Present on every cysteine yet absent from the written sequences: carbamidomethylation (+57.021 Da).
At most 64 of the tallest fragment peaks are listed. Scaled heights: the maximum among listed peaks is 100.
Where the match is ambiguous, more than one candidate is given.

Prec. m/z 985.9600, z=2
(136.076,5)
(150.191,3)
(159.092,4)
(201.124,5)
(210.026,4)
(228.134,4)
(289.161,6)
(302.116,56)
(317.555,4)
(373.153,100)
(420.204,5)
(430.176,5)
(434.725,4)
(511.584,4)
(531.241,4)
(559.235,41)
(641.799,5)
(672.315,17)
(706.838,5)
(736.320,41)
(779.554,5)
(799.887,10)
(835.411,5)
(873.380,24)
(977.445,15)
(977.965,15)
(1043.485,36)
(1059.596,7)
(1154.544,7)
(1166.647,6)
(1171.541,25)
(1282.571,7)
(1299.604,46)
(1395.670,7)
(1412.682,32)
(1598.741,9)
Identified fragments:
ion	m/z
y3	289.161
y4	420.204
y7	736.320
y8	873.380
y10	1043.485
y11	1171.541
y12	1299.604
y13	1412.682
y13++	706.838
y14++	799.887
y15++	835.411
b2	302.116
b3	373.153
b4	559.235
b5	672.315
y12-NH3	1282.571
y12-NH3++	641.799
y13-NH3	1395.670
a4	531.241
parent-NH3++	977.445
imm W	159.092
Proposed peptide: [Acetyl]-MQAWIQQGLHGMQMGGR
Posterior probability: 0.99
Lower-ranked matches: n/a
Elemental formula: C83H131N27O23S3
Calculated mass: 1969.9073 Da
Error: -1.0 ppm
Share of listed intensity explained: 85%
Cleavages seen: 10 of 16
Protein: Ubiquitin fusion degradation protein 1 homolog (ufd-1, Q19584)
Species: Caenorhabditis elegans
Order taken from the database: M1-Q2, G8-L9, G11-Q13, G15-R17

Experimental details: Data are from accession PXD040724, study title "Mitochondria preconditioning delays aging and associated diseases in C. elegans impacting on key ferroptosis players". This sample is of Caenorhabditis elegans origin. Sample details: material: whole worms; extract: tryptic digest of worm lysate. Digest: trypsin. MS used: Q Exactive.